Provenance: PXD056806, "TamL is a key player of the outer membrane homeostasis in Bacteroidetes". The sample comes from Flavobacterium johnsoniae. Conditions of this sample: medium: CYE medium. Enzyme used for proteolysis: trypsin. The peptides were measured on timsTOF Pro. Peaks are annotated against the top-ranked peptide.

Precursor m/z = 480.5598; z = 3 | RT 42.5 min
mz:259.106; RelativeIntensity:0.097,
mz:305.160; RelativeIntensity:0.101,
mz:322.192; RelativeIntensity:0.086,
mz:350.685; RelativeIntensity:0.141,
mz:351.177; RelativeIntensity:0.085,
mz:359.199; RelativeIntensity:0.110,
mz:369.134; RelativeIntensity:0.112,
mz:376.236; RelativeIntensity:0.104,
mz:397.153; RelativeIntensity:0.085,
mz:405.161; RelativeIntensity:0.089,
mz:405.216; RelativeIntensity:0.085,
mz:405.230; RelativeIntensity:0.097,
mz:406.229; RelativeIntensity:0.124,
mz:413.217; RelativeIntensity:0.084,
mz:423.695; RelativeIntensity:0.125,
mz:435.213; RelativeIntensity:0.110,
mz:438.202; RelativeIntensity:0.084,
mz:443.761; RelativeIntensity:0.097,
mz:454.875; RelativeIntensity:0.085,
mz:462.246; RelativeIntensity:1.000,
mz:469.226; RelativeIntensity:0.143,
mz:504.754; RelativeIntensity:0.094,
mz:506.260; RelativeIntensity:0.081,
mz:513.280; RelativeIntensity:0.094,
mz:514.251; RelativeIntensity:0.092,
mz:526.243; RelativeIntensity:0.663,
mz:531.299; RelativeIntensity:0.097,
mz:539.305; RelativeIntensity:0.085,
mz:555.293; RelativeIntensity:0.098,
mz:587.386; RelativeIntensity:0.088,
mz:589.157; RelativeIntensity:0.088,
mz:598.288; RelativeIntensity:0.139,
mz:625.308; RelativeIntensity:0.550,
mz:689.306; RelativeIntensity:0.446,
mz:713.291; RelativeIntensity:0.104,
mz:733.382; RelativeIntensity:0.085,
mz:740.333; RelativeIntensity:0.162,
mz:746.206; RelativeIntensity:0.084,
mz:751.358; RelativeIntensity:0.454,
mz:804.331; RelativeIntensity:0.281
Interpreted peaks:
305.160	y2-NH3
322.192	y2
405.161	internal TTSD
462.246	y4-CH4SO
469.226	y3
526.243	y4
531.299	b5-H2O
625.308	y5-CH4SO
689.306	y5
740.333	y6-CH4SO
751.358	b7
804.331	y6
Best candidate: AKFTTSDYGM(ox)FR, very likely
Modified residues: oxidation on M10 | Calculated mass: 1438.6551 Da | Precursor mass error: +1.7 ppm | Cleavages seen: 5 of 11 | Neutral mass: 1438.658 Da | Residues whose order the peaks leave open: A1-S6, F11-R12